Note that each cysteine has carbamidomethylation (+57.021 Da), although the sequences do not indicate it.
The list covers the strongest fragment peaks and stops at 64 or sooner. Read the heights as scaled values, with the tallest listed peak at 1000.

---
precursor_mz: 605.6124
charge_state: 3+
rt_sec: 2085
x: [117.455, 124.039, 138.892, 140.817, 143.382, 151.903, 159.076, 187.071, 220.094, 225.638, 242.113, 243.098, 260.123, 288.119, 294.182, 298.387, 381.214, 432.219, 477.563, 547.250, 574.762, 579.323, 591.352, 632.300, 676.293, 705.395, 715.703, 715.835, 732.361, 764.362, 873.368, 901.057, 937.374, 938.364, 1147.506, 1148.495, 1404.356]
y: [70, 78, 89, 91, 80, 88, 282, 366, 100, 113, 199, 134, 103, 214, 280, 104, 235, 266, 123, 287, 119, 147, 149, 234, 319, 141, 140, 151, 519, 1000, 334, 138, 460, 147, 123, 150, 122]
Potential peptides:
1) DATPPVSPINM[Oxidation]EDQER (0.99)
Modified residues: oxidation on M11
Backbone bonds with an ion: 8 of 15
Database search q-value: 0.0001
Observed mass: 1813.815 Da
Ions assigned:
- 432.219: y3
- 547.250: y4
- 676.293: y5
- 937.374: y7
- 1147.506: y9
- 715.835: y12^2+
- 764.362: y13^2+
- 187.071: b2
- 288.119: b3
- 873.368: y7-CH4SO
- 732.361: y13-CH4SO^2+
- 159.076: a2
- 260.123: a3
- 294.182: internal PPV
- 381.214: internal PPVS
- 591.352: internal PPVSPI

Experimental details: The sample material stems from Homo sapiens. Conditions of this sample: strain: HAP1; material: cells; genotype: ADO knockout, transfected with JUNB-FLAG plasmid; health: chronic myelogenous leukemia derived cell line; treatment: non-targeting control siRNA; dose: 25 nM siRNA; medium: IMDM; extract: JUNB-FLAG immunoprecipitation (Flag-Trap), Arg-C digest. MS/MS on Orbitrap Eclipse, fragmentation by HCD.